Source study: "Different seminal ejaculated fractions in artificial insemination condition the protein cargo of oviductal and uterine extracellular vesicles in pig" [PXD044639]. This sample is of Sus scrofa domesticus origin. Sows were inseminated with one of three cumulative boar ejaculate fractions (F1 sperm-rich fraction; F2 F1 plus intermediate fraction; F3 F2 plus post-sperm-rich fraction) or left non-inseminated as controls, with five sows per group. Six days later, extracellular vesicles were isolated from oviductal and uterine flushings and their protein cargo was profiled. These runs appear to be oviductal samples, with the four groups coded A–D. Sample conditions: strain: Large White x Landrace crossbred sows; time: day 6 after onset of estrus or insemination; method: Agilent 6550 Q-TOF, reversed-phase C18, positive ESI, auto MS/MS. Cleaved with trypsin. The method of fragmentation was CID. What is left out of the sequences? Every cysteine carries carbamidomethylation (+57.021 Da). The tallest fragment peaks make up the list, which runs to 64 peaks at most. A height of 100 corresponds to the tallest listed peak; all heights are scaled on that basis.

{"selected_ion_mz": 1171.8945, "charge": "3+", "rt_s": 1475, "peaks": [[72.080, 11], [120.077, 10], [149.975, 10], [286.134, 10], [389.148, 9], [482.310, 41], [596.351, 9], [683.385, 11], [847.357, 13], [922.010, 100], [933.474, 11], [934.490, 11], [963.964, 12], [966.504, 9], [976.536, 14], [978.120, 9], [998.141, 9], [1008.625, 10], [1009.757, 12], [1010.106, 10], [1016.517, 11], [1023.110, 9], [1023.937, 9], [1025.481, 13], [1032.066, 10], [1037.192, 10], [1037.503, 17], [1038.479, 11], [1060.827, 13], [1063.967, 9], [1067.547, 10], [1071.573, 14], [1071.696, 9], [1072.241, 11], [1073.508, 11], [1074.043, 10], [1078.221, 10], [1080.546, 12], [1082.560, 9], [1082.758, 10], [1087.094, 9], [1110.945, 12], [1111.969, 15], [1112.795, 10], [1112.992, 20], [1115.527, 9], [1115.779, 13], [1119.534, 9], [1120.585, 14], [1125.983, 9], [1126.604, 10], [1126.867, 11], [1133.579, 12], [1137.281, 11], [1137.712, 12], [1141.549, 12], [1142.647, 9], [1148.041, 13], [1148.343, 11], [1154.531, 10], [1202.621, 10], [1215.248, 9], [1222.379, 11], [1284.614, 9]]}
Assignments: y4+ (482.310) | y17++ (1037.503) | y9+ (1080.546) | y16++ (963.964) | y8+ (933.474) | y6+ (683.385) | b3+ (389.148) | y5+ (596.351)
Putative peptide: DCLYFTDNGQIIFPESEYQIFSYSNPPLR, fairly high, 90%
Mods: only the fixed ones; Chemical formula: C161H229N37O50S; Monoisotopic mass: 3512.6235 Da; Error: +10.9 ppm; Share of listed intensity explained: 15%; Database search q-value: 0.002